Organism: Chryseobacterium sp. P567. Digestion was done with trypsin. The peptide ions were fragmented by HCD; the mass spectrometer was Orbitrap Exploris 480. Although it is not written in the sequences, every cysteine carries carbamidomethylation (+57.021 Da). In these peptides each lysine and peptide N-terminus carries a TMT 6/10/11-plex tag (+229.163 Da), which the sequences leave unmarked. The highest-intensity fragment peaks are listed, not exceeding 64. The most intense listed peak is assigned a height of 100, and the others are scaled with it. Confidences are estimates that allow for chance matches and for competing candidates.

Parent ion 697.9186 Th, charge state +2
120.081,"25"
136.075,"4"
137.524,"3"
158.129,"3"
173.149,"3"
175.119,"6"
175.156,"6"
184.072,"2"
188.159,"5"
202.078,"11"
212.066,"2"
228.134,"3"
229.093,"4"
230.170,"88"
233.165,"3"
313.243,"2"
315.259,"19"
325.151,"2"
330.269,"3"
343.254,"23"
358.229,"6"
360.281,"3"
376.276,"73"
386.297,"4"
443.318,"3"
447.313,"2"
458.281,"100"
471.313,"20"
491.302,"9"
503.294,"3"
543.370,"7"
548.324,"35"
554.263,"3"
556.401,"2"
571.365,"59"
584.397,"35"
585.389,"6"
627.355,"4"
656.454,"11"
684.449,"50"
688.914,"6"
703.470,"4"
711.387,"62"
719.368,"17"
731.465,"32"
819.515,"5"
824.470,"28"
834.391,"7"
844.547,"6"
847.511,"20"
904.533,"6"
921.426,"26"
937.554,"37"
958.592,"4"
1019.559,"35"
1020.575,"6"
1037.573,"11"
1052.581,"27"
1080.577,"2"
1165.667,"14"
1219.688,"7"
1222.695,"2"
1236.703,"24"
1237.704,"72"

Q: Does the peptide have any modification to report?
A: No modification to report.

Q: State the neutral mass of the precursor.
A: Take the m/z, subtract 1.00728, multiply what remains by 2, and you get 1393.823 Da.

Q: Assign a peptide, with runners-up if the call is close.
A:
* LDLIYGDK 99%

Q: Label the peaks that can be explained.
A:
376.28 y1
491.30 y2
548.32 y3
711.39 y4
824.47 y5
937.55 y6
1052.58 y7
343.25 b1
458.28 b2
571.37 b3
684.45 b4
847.51 b5
904.53 b6
1019.56 b7
315.26 a1
543.37 a3
656.45 a4
819.52 a5
688.91 precursor-H2O^2
136.08 Y immonium
230.17 intact tag